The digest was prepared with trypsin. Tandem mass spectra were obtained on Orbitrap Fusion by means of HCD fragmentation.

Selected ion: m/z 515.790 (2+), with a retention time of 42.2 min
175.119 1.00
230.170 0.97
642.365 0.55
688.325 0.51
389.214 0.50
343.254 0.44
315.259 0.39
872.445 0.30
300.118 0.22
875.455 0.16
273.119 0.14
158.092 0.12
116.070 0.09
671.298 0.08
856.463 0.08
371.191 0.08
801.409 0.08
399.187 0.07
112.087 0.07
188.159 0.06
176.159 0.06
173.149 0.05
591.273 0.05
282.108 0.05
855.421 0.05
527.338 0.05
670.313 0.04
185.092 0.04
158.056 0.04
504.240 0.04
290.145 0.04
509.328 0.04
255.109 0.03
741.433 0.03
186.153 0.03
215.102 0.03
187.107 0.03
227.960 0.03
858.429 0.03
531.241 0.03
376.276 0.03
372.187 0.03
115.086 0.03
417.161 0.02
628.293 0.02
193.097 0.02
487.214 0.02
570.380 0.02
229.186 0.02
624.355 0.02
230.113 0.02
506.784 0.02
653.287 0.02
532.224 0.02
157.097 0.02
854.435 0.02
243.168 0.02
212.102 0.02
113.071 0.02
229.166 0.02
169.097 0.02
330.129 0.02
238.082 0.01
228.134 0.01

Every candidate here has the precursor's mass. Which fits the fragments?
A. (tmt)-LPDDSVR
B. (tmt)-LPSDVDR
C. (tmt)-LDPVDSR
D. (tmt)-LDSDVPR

Option B, (tmt)-LPSDVDR.

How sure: very high, 99%
Fragment annotation:
112.087 → imm. R-NH3
157.097 → int(PS-CO)
158.092 → y1-NH3
175.119 → y1
185.092 → int(PS)
187.107 → int(DV-CO)
215.102 → int(DV)
230.170 → tag ion
273.119 → y2-NH3
282.108 → int(PSD-H2O)
290.145 → y2
300.118 → int(PSD)
315.259 → a1
330.129 → int(DVD)
343.254 → b1
372.187 → y3-NH3
389.214 → y3
399.187 → int(PSDV)
417.161 → int(SDVD)
487.214 → y4-NH3
504.240 → y4
506.784 → precursor-H2O(2+)
509.328 → b3-H2O
527.338 → b3
591.273 → y5
624.355 → b4-H2O
642.365 → b4
670.313 → y6-H2O
671.298 → y6-NH3
688.325 → y6
741.433 → b5
856.463 → b6